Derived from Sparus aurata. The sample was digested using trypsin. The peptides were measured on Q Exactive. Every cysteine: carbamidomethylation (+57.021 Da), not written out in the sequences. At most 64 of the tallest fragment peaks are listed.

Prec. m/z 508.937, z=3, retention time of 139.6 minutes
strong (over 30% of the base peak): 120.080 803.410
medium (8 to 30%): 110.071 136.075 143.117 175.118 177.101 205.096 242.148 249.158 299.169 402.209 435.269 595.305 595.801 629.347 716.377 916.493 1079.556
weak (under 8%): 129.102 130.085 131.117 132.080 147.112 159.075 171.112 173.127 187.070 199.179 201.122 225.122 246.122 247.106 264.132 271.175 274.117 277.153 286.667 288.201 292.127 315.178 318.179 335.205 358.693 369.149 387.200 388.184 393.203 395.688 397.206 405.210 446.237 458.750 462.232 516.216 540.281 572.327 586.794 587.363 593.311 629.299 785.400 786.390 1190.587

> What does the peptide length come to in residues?
13 residues in total.

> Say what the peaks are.
110.071 [Imm-H], 120.080 [Imm-F], 136.075 [Imm-Y], 143.117 [int. GL-CO], 171.112 [int. GL], 173.127 [int. LS-CO], 175.118 [y1], 177.101 [a2], 201.122 [int. LS], 205.096 [b2], 242.148 [int. LQ], 249.158 [int. YL-CO], 264.132 [int. QY-CO], 271.175 [y2-NH3], 277.153 [int. YL], 286.667 [y4 2+], 288.201 [y2], 292.127 [int. QY], 299.169 [int. GLQ], 315.178 [y5 2+], 318.179 [b3], 358.693 [y6 2+], 369.149 [int. SSGH], 393.203 [y7-H2O 2+], 402.209 [y7 2+], 405.210 [int. LQY], 435.269 [y3], 446.237 [b4], 458.750 [y8 2+], 462.232 [int. GLQY], 540.281 [y9 2+], 572.327 [y4], 595.305 [y10-H2O 2+], 595.801 [y10-NH3 2+], 629.347 [y5], 716.377 [y6], 785.400 [y7-H2O], 786.390 [y7-NH3], 803.410 [y7], 916.493 [y8], 1079.556 [y9], 1190.587 [y10-NH3]

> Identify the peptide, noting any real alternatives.
1. FGLQYLSSGHFLR [very high, 99%]

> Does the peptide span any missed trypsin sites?
No site was missed.

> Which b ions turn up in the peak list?
b2, b3 and b4.